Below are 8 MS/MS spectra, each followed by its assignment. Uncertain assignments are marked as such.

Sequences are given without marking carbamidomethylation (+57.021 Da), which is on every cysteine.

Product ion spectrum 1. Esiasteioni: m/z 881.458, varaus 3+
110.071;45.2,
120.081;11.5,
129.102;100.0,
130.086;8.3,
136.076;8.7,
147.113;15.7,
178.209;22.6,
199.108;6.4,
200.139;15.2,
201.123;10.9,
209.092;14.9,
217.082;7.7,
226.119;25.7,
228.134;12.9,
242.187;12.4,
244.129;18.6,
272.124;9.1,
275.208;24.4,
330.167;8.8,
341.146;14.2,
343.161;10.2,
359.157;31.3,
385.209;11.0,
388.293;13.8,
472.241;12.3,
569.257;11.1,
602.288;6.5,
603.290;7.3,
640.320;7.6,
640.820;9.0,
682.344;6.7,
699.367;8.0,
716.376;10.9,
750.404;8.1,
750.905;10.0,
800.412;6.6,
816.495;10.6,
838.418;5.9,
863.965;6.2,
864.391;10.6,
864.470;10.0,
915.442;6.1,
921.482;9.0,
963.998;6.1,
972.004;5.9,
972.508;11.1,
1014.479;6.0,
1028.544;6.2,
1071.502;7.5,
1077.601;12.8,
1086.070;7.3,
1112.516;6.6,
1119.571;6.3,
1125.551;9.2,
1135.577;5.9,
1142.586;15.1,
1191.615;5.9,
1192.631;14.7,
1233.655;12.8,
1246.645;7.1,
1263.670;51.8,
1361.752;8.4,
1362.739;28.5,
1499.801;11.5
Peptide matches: {"DKDLNLTN[+0.9840]NLHVADNFSNNILKK isolated at M+1": "95%"}
Labelled peaks:
147.113 → y(1)
275.208 → y(2)
388.293 → y(3)
816.495 → y(7)
1077.601 → y(9)
1192.631 → y(10)
1263.670 → y(11)
1362.739 → y(12)
1499.801 → y(13)
750.404 → y(13)(2+)
863.965 → y(15)(2+)
921.482 → y(16)(2+)
972.004 → y(17)(2+)
1028.544 → y(18)(2+)
244.129 → b(2)
359.157 → b(3)
472.241 → b(4)
699.367 → b(6)
800.412 → b(7)
915.442 → b(8)
640.320 → b(11)(2+)
129.102 → y(1)-H2O
130.086 → y(1)-NH3
1246.645 → y(11)-NH3
226.119 → b(2)-H2O
341.146 → b(3)-H2O
569.257 → b(5)-NH3
682.344 → b(6)-NH3
1125.551 → b(10)-NH3
200.139 → internal LN-CO
217.082 → internal TN[+0.9840]
228.134 → internal LN
242.187 → internal LK
330.167 → internal LTN[+0.9840]
343.161 → internal DLN
110.071 → imm H
120.081 → imm F
640.820 → b(11)(2+)+i
750.905 → y(13)(2+)+i
864.470 → y(15)(2+)+i
972.508 → y(17)(2+)+i

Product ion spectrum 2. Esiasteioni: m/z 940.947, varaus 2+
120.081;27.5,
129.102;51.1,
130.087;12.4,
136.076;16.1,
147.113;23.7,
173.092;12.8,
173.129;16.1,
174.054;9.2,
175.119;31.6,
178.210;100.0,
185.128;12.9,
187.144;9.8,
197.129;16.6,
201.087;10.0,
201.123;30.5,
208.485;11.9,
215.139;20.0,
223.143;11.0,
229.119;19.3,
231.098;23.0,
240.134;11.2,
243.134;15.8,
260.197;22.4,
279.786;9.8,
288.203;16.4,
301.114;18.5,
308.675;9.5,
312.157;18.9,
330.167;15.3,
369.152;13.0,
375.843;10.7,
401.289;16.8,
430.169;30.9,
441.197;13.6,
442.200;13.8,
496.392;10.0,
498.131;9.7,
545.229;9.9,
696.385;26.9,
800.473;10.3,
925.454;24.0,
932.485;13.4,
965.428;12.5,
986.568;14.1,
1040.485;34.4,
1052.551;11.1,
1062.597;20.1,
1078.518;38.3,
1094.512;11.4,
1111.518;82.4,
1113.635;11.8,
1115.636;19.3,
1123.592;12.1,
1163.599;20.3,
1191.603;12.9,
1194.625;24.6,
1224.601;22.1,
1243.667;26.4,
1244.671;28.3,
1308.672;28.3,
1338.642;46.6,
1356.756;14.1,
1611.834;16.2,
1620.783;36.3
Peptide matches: {"[+42.0106]-NTN[+0.9840]GLNIADNDFNFLR": "90%", "[+42.0106]-N[+0.9840]TNGLNIADNDFNFLR": "5%"}
Labelled peaks, taking the likeliest candidate:
175.119 → y(1)
288.203 → y(2)
696.385 → y(5)
925.454 → y(7)
1040.485 → y(8)
1111.518 → y(9)
1224.601 → y(10)
1338.642 → y(11)
301.114 → internal ADN
120.081 → imm F

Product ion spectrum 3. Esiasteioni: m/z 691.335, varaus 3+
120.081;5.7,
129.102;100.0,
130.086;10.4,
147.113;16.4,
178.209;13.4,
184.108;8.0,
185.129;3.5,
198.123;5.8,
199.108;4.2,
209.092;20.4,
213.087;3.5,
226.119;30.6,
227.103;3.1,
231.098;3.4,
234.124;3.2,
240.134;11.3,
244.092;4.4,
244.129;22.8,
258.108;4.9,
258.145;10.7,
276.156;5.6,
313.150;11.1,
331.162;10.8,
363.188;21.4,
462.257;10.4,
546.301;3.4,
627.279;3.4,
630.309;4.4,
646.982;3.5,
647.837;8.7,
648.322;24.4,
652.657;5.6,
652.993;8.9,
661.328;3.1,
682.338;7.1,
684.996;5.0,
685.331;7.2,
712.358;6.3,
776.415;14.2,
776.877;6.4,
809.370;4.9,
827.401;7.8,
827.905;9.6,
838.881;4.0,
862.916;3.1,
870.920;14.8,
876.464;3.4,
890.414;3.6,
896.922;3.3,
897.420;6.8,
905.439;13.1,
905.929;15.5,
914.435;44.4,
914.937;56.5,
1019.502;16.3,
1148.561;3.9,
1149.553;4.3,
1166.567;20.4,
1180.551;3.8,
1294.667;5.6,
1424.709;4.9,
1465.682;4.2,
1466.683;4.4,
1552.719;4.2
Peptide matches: unassigned

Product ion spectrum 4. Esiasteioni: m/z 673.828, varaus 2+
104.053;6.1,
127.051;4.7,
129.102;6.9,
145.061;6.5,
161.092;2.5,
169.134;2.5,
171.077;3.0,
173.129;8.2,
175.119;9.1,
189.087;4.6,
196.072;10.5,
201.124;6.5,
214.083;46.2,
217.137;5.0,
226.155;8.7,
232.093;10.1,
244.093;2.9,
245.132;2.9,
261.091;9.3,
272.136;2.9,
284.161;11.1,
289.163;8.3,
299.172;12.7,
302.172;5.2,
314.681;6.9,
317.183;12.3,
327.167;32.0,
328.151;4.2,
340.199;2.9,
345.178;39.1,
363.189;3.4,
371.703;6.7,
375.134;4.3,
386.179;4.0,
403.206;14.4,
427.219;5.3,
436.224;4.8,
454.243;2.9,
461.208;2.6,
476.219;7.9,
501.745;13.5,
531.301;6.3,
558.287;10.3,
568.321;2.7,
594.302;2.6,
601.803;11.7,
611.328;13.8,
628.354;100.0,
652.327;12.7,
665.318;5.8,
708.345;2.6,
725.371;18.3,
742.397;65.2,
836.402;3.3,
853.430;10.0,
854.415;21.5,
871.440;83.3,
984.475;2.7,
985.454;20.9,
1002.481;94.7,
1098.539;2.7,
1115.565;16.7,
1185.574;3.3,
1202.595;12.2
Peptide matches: {"[+42.0106]-TSLMENPKNNR isolated at M+1": "90%"}
Labelled peaks:
175.119 → y(1)
289.163 → y(2)
403.206 → y(3)
531.301 → y(4)
628.354 → y(5)
314.681 → y(5)(2+)
742.397 → y(6)
371.703 → y(6)(2+)
871.440 → y(7)
436.224 → y(7)(2+)
1002.481 → y(8)
501.745 → y(8)(2+)
1115.565 → y(9)
558.287 → y(9)(2+)
1202.595 → y(10)
601.803 → y(10)(2+)
272.136 → y(2)-NH3
386.179 → y(3)-NH3
611.328 → y(5)-NH3
725.371 → y(6)-NH3
363.189 → y(6)-NH3(2+)
853.430 → y(7)-H2O
854.415 → y(7)-NH3
427.219 → y(7)-H2O(2+)
984.475 → y(8)-H2O
985.454 → y(8)-NH3
1098.539 → y(9)-NH3
1185.574 → y(10)-NH3
173.129 → internal SL-CO
201.124 → internal SL
217.137 → internal LM-CO
226.155 → internal PK
244.093 → internal EN
245.132 → internal LM
261.091 → internal ME
340.199 → internal NPK
375.134 → internal MEN
454.243 → internal NPKN
461.208 → internal SLME
104.053 → imm M

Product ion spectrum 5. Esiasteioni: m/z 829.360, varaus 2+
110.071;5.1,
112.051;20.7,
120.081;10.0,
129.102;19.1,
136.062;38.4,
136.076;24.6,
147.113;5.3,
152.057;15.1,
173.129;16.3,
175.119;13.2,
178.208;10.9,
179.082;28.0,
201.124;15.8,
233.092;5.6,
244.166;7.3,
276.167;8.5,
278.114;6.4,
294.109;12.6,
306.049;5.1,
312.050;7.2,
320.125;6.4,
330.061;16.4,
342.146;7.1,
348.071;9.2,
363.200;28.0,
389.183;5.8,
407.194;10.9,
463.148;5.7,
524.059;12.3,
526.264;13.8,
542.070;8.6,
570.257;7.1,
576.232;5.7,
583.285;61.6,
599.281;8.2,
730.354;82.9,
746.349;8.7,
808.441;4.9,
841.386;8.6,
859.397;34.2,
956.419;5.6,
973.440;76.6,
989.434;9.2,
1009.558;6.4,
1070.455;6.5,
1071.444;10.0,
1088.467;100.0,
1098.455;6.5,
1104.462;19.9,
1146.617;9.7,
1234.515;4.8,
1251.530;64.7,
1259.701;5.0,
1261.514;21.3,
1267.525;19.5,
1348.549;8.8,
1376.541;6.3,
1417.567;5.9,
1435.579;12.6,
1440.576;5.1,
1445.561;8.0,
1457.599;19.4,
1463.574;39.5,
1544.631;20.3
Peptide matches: unassigned

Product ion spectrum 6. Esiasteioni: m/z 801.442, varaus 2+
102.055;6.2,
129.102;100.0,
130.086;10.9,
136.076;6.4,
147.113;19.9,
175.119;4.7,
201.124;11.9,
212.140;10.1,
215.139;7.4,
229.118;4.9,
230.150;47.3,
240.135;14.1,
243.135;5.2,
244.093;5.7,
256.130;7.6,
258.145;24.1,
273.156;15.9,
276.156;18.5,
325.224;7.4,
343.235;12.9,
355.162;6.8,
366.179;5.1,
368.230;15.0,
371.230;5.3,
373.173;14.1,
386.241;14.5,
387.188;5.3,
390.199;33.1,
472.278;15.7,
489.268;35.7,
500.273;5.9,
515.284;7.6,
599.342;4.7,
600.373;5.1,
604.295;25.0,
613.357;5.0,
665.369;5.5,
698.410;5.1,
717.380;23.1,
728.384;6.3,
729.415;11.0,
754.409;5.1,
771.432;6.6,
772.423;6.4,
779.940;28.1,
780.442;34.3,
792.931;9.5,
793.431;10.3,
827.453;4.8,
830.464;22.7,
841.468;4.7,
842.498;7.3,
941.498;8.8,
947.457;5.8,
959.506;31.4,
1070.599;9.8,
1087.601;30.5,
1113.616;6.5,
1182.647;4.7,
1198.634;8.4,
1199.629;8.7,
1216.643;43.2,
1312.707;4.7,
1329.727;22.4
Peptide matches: {"[+42.0106]-TKIEKEILDVNEK isolated at M+1": "99%"}
Labelled peaks:
147.113 → y(1)
276.156 → y(2)
390.199 → y(3)
489.268 → y(4)
604.295 → y(5)
717.380 → y(6)
830.464 → y(7)
959.506 → y(8)
1087.601 → y(9)
1216.643 → y(10)
1329.727 → y(11)
665.369 → y(11)(2+)
729.415 → y(12)(2+)
771.432 → b(6)
129.102 → y(1)-H2O
130.086 → y(1)-NH3
258.145 → y(2)-H2O
373.173 → y(3)-NH3
941.498 → y(8)-H2O
1198.634 → y(10)-H2O
1199.629 → y(10)-NH3
1312.707 → y(11)-NH3
201.124 → internal LD-CO
215.139 → internal IE-CO
229.118 → internal LD
243.135 → internal IE
244.093 → internal NE
371.230 → internal KIE
387.188 → internal EKE
500.273 → internal IEKE
102.055 → imm E
772.423 → b(6)+i

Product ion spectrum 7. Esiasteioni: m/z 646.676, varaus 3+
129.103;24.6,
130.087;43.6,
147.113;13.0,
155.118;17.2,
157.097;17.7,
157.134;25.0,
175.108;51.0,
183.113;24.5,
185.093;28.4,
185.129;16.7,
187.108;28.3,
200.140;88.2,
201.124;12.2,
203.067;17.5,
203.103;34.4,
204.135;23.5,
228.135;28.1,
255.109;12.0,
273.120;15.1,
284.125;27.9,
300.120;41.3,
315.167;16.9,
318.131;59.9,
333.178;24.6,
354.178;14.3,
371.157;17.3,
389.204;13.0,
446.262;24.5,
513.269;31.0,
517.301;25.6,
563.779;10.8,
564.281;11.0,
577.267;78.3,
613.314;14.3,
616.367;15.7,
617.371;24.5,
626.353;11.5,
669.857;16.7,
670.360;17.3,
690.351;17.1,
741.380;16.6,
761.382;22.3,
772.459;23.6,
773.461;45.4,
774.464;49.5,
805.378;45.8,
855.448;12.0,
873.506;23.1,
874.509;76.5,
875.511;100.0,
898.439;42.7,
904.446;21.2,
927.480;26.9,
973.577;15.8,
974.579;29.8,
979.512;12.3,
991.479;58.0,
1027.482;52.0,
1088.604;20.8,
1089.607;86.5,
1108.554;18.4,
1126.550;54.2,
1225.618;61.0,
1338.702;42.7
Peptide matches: {"NLGNTVIVVEHDEQTLR isolated at M+1": "90%"}
Labelled peaks:
761.382 → y(6)
898.439 → y(7)
1027.482 → y(8)
1126.550 → y(9)
563.779 → y(9)(2+)
1225.618 → y(10)
613.314 → y(10)(2+)
1338.702 → y(11)
669.857 → y(11)(2+)
855.448 → y(15)(2+)
228.135 → b(2)
315.167 → y(5)-NH3(2+)
200.140 → a(2)
255.109 → internal GNT-H2O
273.120 → internal GNT
564.281 → y(9)(2+)+i
670.360 → y(11)(2+)+i

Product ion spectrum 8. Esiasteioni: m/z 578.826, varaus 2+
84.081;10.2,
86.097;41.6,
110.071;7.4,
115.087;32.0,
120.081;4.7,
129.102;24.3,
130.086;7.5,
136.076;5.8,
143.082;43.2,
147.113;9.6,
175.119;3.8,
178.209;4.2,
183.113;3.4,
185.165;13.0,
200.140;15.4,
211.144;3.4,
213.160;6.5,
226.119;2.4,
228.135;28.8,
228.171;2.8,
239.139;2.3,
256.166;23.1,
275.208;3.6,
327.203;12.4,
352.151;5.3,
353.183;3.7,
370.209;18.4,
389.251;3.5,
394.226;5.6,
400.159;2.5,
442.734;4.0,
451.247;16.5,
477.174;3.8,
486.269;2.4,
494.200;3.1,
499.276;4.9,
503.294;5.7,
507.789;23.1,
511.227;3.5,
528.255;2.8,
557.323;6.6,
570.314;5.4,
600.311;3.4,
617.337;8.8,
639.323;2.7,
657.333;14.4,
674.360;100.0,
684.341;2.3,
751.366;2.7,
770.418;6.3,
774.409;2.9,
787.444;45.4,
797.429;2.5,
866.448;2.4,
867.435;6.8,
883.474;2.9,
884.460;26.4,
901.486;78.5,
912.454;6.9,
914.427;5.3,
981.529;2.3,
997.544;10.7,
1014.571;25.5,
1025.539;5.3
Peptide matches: {"[+42.0106]-VINIGNNNKK isolated at M+1": "99%"}
Labelled peaks:
147.113 → y(1)
275.208 → y(2)
389.251 → y(3)
503.294 → y(4)
617.337 → y(5)
674.360 → y(6)
787.444 → y(7)
394.226 → y(7)(2+)
901.486 → y(8)
451.247 → y(8)(2+)
1014.571 → y(9)
507.789 → y(9)(2+)
129.102 → y(1)-H2O
130.086 → y(1)-NH3
486.269 → y(4)-NH3
600.311 → y(5)-NH3
657.333 → y(6)-NH3
770.418 → y(7)-NH3
884.460 → y(8)-NH3
442.734 → y(8)-NH3(2+)
997.544 → y(9)-NH3
499.276 → y(9)-NH3(2+)
200.140 → internal IN-CO
228.135 → internal IN
400.159 → internal GNNN
84.081 → imm K-NH3
86.097 → imm L/I

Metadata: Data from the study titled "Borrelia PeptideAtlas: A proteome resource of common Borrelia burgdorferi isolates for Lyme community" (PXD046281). The sample is from Borreliella burgdorferi. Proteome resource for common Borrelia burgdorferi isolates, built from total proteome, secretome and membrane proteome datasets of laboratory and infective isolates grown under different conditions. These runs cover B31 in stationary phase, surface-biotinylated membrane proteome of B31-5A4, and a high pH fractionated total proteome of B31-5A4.